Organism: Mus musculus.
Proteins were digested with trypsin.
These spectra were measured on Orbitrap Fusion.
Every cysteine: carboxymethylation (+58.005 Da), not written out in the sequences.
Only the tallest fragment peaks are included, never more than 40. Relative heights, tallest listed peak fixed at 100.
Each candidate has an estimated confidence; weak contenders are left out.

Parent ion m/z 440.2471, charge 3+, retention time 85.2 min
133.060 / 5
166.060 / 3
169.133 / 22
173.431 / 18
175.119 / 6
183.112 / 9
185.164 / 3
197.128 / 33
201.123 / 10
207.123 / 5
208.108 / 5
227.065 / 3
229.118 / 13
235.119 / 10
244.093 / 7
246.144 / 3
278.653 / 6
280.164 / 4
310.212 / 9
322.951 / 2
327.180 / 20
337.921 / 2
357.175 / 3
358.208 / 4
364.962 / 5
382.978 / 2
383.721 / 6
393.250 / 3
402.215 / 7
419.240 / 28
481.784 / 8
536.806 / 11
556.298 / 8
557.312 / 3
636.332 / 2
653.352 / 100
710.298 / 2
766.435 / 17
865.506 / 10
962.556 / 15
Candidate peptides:
1) LDQPVIPHPFR, very strong
PTMs: none; Calculated monoisotopic mass: 1317.7194 Da; Mass error: +0.1 ppm; Matched intensity: 79%; Backbone bonds with an ion: 8 of 10; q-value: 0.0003; Precursor neutral mass: 1317.719 Da; Stretches of unproven order: L1-D2, P9-F10
Fragment annotation: {"169.133": "internal PV-CO", "175.119": "y1", "197.128": "internal PV", "201.123": "a2", "207.123": "internal PH-CO", "229.118": "b2", "235.119": "internal PH", "244.093": "internal DQ", "278.653": "y4++", "310.212": "internal PVI", "327.180": "y5++", "357.175": "b3", "383.721": "y6++", "402.215": "y3-NH3", "419.240": "y3", "481.784": "y8++", "556.298": "y4", "653.352": "y5", "766.435": "y6", "865.506": "y7", "962.556": "y8"}